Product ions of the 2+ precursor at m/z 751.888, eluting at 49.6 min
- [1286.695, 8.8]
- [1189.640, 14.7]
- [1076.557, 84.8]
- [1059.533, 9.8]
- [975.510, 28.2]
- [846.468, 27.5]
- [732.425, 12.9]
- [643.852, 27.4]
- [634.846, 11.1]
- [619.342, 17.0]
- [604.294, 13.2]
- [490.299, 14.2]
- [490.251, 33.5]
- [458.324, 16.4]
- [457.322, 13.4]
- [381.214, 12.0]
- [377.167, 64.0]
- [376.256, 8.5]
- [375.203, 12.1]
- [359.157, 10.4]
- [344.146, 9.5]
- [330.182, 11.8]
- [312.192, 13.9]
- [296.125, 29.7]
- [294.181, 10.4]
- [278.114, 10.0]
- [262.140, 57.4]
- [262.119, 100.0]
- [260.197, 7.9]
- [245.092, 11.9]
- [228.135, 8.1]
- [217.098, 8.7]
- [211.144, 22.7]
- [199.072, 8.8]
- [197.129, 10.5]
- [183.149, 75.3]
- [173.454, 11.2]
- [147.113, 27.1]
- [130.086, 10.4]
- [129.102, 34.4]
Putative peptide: ESPITENIENTKK - 0.99
Share of listed intensity explained: 43%; Source protein: ATPase (HMPREF0397_1698, D5RER3); Protein positions: 288-300; Protein's organism: Fusobacterium nucleatum
What each peak is: 147.113 -> y1; 376.256 -> y3; 490.299 -> y4; 619.342 -> y5; 732.425 -> y6; 846.468 -> y7; 975.510 -> y8; 1076.557 -> y9; 1189.640 -> y10; 1286.695 -> y11; 643.852 -> y11(2+); 129.102 -> y1-18; 130.086 -> y1-17; 1059.533 -> y9-17; 634.846 -> y11-18(2+); 199.072 -> b2-18; 296.125 -> b3-18; 294.181 -> int PIT-18; 312.192 -> int PIT

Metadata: The biological material was derived from Fusobacterium nucleatum subsp. nucleatum ATCC 23726. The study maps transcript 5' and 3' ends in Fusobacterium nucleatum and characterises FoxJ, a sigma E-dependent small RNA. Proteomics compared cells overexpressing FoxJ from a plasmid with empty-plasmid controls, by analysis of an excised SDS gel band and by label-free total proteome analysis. Digest: trypsin. The mass spectrometer used was Orbitrap Fusion, with HCD as the fragmentation method.